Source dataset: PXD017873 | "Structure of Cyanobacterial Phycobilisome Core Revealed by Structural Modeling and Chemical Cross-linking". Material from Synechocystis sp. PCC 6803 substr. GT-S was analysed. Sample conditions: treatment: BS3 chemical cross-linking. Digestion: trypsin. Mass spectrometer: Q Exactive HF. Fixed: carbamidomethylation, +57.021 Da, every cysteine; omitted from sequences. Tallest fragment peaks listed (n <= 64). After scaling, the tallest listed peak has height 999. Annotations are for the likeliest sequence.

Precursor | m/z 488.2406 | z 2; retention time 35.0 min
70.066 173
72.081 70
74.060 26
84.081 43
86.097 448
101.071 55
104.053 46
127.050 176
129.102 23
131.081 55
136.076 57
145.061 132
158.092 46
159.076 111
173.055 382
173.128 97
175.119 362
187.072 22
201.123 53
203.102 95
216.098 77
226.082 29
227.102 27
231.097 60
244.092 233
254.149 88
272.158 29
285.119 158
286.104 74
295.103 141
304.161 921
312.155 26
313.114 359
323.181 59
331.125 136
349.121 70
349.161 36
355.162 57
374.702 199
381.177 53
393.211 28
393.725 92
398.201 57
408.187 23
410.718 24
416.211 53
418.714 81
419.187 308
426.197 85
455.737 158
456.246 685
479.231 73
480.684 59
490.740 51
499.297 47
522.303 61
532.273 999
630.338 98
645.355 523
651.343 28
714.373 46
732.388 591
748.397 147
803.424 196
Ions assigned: y1 175.119; y2 304.161; y3 419.187; y4 532.273; y5 645.355; y5^2+ 323.181; y6 732.388; y7 803.424; b2 173.055; b3 244.092; b4 331.125; y1-17 158.092; y6-18 714.373; y7-18^2+ 393.211; b3-18 226.082; b4-18 313.114; b5-18 426.197; a2 145.061; a3 216.098; precursor-18^2+ 479.231; internal AS-28 131.081; internal AS 159.076; internal SI-28 173.128; internal DA 187.072; internal SI 201.123; internal ASI-18 254.149; internal ASI 272.158; imm. L/I 86.097
Proposed peptide: GDASILDER, probability 99%
PTMs: none
Formula: C39H66N12O17
Mass error: -0.2 ppm
Bonds covered: 7 of 8
Neutral mass: 974.467 Da
Peptide ends: one end was not made by the enzyme
Order taken from the database: G1-D2